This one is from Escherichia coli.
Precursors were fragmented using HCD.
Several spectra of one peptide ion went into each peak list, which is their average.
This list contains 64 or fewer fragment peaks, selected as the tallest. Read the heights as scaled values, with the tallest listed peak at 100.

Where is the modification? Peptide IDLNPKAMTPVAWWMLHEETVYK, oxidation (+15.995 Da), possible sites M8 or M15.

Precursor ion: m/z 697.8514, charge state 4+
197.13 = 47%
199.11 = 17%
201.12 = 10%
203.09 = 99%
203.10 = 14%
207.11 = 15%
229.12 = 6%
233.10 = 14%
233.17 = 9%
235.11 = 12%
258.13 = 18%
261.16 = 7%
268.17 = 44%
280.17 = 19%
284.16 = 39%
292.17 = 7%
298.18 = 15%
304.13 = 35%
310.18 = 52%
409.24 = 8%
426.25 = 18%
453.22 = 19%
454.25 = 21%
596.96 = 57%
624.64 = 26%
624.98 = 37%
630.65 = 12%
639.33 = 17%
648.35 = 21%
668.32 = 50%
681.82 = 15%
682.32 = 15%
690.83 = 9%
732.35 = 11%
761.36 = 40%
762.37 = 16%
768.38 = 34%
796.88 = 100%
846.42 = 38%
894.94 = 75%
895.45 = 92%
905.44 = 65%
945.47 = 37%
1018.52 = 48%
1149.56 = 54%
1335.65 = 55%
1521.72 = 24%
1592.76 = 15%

With the modification on M8 there is a fit to y14+++ at 596.96, y12++ at 796.88 and y14++ at 894.94; with it on M15 there is not. Localized to M8: IDLNPKAM[+15.9949]TPVAWWMLHEETVYK.

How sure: confident
Peak identities: y2 310.18 | y3 409.24 | y5 639.33 | y6 768.38 | y7 905.44 | y7++ 453.22 | y8 1018.52 | y9 1149.56 | y10 1335.65 | y10++ 668.32 | y11 1521.72 | y11++ 761.36 | y12 1592.76 | y12++ 796.88 | y13++ 846.42 | y14++ 894.94 | y14+++ 596.96 | y15++ 945.47 | y15+++ 630.65 | b2 229.12 | y2-H2O 292.17 | a2 201.12 | int. PV 197.13 | int. TP 199.11 | int. AW 258.13 | int. PVA 268.17 | int. TPV-H2O 280.17 | int. TPV 298.18 | int. PVAW 454.25 | y14++ isotope 895.45